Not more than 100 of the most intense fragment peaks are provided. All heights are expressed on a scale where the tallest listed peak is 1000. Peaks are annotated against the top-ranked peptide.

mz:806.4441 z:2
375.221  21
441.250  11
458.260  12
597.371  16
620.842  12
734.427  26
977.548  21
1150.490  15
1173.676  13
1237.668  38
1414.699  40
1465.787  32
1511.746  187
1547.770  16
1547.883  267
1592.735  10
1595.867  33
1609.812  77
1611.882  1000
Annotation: y3 = 375.22 | y4-CH4SO = 458.26 | b5 = 597.37 | b6 = 734.43 | b9 = 977.55 | b11-CH4SO = 1173.68 | b11 = 1237.67 | b13 = 1465.79 | parent = 1611.88
Matches:
* RLDLVHTAALM[+15.9949]LDK	90%
PTMs: oxidation on M11
Monoisotopic mass: 1610.8814 Da
Error: -4.8 ppm
Cleavages seen: 5 of 13
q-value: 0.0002
Protein: U5 small nuclear ribonucleoprotein 200 kDa helicase (Snrnp200, Q6P4T2)
Taxon: Mus musculus
Order not fixed by the main ion series: R1-V5, T7-A9, L10-M11, L12-D13

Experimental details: The sample derives from Mus musculus. Recorded for this sample: treatment: proximity-dependent biotinylation of Lima1 interactors; extract: anti-biotin antibody enrichment of biotinylated peptides. Enzyme used for proteolysis: trypsin. Note that the instrument was timsTOF Pro. Peaks come from MaxQuant's processed lists, in which most multiply charged fragments are given as 1+.